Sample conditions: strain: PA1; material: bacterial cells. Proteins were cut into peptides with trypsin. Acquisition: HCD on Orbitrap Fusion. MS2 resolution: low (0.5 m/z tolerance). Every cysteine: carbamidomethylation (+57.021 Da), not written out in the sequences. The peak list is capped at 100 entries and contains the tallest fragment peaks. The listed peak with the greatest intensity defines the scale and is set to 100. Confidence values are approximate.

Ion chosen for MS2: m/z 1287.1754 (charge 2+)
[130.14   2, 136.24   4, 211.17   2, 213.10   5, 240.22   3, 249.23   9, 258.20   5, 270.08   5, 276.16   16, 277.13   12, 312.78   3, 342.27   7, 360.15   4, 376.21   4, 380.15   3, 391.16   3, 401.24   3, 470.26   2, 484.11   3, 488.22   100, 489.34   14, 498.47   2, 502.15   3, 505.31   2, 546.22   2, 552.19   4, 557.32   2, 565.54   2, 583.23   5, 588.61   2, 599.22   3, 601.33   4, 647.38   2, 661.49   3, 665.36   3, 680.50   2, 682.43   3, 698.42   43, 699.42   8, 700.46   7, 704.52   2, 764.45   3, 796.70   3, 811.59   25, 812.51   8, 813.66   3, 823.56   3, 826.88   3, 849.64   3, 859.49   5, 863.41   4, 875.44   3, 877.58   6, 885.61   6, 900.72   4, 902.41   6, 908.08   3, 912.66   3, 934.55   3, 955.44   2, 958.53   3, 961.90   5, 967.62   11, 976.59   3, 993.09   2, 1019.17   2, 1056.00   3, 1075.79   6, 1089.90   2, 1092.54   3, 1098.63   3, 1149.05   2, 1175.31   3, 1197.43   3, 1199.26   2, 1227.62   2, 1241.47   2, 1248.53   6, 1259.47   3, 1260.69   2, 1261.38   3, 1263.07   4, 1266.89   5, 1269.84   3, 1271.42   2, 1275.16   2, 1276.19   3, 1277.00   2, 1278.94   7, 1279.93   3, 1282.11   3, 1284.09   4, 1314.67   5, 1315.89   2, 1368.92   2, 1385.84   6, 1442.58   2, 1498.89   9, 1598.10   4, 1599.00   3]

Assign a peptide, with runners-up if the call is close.
YIVTDDGLVVLASEMGVLPIPDEK
Confidence in the match: 99%
Close rivals: nothing close

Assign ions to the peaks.
y4 488.22, y6 698.42, y7 811.59, y2 276.16, y4 13C 489.34, y9 967.62, a2 249.23, y14 1498.89, y6 13C 699.42, y7 13C 812.51, b8 877.58, y13 1385.84, b10 1075.79, b8-H2O 859.49, y2-H2O 258.20, y12 1314.67, y5 601.33, b3 376.21, b7 764.45, b9 976.59, b9-H2O 958.53, y3 391.16, y10 1098.63, y6-H2O 680.50, y4-H2O 470.26, y1-NH3 130.14, y11 1227.62

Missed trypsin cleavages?
No missed sites.